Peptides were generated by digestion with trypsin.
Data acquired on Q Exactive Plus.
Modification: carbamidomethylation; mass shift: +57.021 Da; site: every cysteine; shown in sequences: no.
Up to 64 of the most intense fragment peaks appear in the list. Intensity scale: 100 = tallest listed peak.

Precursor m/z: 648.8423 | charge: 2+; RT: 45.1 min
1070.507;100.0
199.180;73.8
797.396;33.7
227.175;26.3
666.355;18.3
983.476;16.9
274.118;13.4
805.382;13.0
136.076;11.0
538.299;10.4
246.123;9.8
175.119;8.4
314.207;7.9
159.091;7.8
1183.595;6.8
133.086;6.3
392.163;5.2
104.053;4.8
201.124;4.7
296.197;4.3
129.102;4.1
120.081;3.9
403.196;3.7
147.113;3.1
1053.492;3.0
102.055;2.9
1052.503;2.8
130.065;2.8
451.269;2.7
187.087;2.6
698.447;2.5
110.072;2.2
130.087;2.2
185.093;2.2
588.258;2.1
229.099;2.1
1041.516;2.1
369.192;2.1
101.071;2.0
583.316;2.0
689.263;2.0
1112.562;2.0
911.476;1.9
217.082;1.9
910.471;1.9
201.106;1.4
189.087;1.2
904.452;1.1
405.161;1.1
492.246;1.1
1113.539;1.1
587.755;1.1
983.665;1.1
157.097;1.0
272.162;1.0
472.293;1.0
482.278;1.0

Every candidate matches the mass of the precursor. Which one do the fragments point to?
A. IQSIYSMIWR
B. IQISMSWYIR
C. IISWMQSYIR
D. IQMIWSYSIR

Answer: C
How many b and y ions does each candidate match? 2 for A, 3 for B, 11 for C and 3 for D.

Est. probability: 0.99
Peak annotations: 101.071 is imm Q | 104.053 is imm M | 136.076 is imm Y | 159.091 is imm W | 175.119 is y1 | 199.180 is a2 | 201.124 is internal-IS | 227.175 is b2 | 246.123 is internal-SW-CO | 274.118 is internal-SW | 296.197 is b3-H2O | 314.207 is b3 | 405.161 is internal-SWM | 451.269 is y3 | 482.278 is b4-H2O | 492.246 is y7 2+ | 538.299 is y4 | 666.355 is y5 | 797.396 is y6 | 983.476 is y7 | 1052.503 is y8-H2O | 1053.492 is y8-NH3 | 1070.507 is y8 | 1183.595 is y9